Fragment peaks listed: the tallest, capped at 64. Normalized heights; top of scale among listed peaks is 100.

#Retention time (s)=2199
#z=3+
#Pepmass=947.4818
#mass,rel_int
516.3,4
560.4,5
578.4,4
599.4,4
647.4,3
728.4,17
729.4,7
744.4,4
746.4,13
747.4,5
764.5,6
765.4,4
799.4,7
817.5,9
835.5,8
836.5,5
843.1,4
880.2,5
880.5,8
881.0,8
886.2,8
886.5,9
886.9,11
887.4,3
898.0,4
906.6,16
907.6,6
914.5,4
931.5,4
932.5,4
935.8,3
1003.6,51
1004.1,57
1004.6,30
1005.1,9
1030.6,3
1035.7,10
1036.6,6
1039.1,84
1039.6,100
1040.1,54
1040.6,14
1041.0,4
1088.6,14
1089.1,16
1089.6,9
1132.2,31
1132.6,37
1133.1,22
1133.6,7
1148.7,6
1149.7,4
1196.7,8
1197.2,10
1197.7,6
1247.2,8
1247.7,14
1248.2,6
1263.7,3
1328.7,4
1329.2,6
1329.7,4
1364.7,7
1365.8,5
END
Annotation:
906.6 y8
1035.7 y9 +E
1148.7 y10 +I
1263.7 y11 +D
1364.7 y12 +T
898.0 y16++
1003.6 y18++ +NP
1039.1 y19++ +A
1088.6 y20++ +V
1132.2 y21++ +S
1196.7 y22++ +E
1247.2 y23++ +T
1328.7 y24++ +Y
886.5 y24+++
578.4 b5
764.5 b7 +SV
835.5 b8 +A
560.4 b5-H2O
647.4 b6-H2O
746.4 b7-H2O
817.5 b8-H2O
931.5 b9-H2O
747.4 b7-H2O isotope
765.4 b7 isotope
836.5 b8 isotope
907.6 y8 isotope
1036.6 y9 isotope
1149.7 y10 isotope
1365.8 y12 isotope
Best candidate: AIYTESVANPSTEITDIEPLAELAHR (99%)
Mods: none; Elemental formula: C124H198N32O44; Calculated monoisotopic mass: 2839.4240 Da; Precursor mass error: -0.1 ppm; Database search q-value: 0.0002; Species: Bifidobacterium longum

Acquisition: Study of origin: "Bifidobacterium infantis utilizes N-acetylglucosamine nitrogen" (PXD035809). The study covers Bifidobacterium longum subsp. infantis and Bifidobacterium longum subsp. infantis ATCC 15697 = JCM 1222 = DSM 20088. Sample conditions: strain: ATCC 15697 (UMA 272); material: cells; medium: modified MRS with L-cysteine 0.03% only; time: mid-exponential phase. The proteins underwent trypsin digestion. Mass spectrometer: Orbitrap Fusion. Low-resolution MS/MS; allow 0.5 m/z on fragment masses.